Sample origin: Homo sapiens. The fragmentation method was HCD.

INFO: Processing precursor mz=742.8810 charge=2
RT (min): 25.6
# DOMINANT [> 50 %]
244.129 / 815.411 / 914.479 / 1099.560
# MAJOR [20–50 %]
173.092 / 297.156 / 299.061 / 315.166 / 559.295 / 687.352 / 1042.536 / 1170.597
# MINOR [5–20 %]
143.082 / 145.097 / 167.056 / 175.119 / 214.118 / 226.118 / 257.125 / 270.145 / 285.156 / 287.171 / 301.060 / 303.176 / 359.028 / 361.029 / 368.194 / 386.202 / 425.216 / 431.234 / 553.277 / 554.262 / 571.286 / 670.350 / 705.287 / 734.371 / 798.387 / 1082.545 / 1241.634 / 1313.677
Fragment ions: 1099.560 (y9), 815.411 (y6), 244.129 (b3), 914.479 (y7), 1170.597 (y10), 173.092 (b2), 315.166 (b4), 687.352 (y5), 559.295 (y4), 1042.536 (y8), 297.156 (b4-H2O), 431.234 (y3), 303.176 (y2), 386.202 (b5), 368.194 (b5-H2O), 670.350 (b8), 175.119 (y1), 145.097 (a2), 798.387 (y6-NH3), 226.118 (b3-H2O), 1241.634 (y11), 425.216 (b6-H2O), 257.125 (int. QQ), 554.262 (b7-NH3), 553.277 (b7-H2O), 214.118 (int. AAA), 287.171 (a4), 571.286 (b7), 143.082 (int. AA), 734.371 (p-NH3 2+), 285.156 (int. GQV)
Match: TAAAAGQVQQQQQR
Assignment confidence: almost certain
Runners-up: n/a
Modified residues: none
Intensity explained: 88%
Bonds covered: 12 of 13
Taxon: Homo sapiens
Residues whose order the peaks leave open: T1-A2